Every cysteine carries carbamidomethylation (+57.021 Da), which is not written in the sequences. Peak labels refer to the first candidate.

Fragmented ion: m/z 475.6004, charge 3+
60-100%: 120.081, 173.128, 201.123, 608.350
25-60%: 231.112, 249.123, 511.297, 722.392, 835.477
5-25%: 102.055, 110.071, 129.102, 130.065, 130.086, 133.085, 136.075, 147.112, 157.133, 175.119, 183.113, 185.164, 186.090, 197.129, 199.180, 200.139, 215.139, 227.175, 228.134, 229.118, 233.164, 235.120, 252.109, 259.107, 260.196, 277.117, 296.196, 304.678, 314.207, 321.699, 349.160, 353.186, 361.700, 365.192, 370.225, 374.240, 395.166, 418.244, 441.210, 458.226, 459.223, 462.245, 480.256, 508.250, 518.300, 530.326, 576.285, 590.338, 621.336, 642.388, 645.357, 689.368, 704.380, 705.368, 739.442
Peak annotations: IS-CO internal at 173.128, y5 at 608.350, Imm-F at 120.081, IS internal at 201.123, a2 at 249.123, y7 at 835.477, y6 at 722.392, y4 at 511.297, y1 at 147.112, y1-H2O at 129.102, IN internal at 228.134, II-CO internal at 199.180, y3 at 374.240, Imm-H at 110.071, b2 at 277.117, y1-NH3 at 130.086, PH internal at 235.120, b2-H2O at 259.107, ISI-H2O internal at 296.196, HN internal at 252.109, IS-H2O internal at 183.113, a1 at 102.055, INPH internal at 462.245, y7++ at 418.244, y5++ at 304.678, ISI internal at 314.207, y6-NH3 at 705.368, y9++ at 518.300, y2 at 260.196, NPH internal at 349.160, y6++ at 361.700, IN-CO internal at 200.139, II internal at 227.175, HNL internal at 365.192, b4-H2O at 459.223, y6-NH3++ at 353.186
Peptide: EFISIINPHNLK
Certainty: very strong
Alternatives: n/a
Formula: C66H105N17O18; Matched intensity: 76%; Backbone bonds with an ion: 9 of 11; From protein: Microtubule-actin cross-linking factor 1, isoforms 1/2/3/4/5 (MACF1, Q9UPN3); Species: Homo sapiens

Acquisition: Biological source: Homo sapiens. Conditions of this sample: material: cell line; strain: TYKNUCP. Digestion enzyme: trypsin. Dissociation method: HCD.